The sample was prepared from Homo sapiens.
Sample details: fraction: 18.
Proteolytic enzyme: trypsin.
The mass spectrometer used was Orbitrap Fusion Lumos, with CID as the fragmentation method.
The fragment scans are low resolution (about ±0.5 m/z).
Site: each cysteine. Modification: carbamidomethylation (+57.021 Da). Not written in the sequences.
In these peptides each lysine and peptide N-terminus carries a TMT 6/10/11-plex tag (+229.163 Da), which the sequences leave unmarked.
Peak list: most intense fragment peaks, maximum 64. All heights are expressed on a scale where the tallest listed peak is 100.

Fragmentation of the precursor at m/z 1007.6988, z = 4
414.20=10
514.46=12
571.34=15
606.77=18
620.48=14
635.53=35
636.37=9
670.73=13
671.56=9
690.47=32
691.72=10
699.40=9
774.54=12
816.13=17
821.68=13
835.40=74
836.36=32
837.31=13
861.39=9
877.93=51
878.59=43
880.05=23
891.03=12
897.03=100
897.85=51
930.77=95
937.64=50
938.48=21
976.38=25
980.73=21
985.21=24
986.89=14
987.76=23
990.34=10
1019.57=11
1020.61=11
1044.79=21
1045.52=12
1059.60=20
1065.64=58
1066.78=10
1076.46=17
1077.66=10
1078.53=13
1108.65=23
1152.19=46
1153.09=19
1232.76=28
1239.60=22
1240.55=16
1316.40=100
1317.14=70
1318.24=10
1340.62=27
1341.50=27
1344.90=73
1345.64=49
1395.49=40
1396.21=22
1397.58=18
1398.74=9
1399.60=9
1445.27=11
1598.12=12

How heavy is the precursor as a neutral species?
Result 4026.766 Da; calc: (m/z − 1.00728) × 4.

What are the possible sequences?
AICTCPSGYTGPACSQDVDECSLGANPCEHAGK
Certainty: 99%
Could also be: none

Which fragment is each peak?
[(514.46, "y7 2+"), (571.34, "y8 2+"), (606.77, "y9 2+"), (635.53, "y10 2+"), (880.05, "y14 2+"), (937.64, "y15 2+"), (986.89, "y16 2+"), (1044.79, "y17 2+"), (1108.65, "y18 2+"), (1152.19, "y19 2+"), (1316.40, "y22 2+"), (877.93, "y22 3+"), (1344.90, "y23 2+"), (897.03, "y23 3+"), (1395.49, "y24 2+"), (414.20, "b2"), (835.40, "b5"), (1019.57, "b7"), (1076.46, "b8"), (1239.60, "b9"), (1340.62, "b10"), (1397.58, "b11"), (1399.60, "b24-H2O 2+"), (930.77, "y24 3+ or y6"), (836.36, "b5 M+1"), (1077.66, "b8 M+1"), (1240.55, "b9 M+1"), (1341.50, "b10 M+1"), (1398.74, "b11 M+1")]

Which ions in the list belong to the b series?
b2, b5, b7, b8, b9, b10 and b11.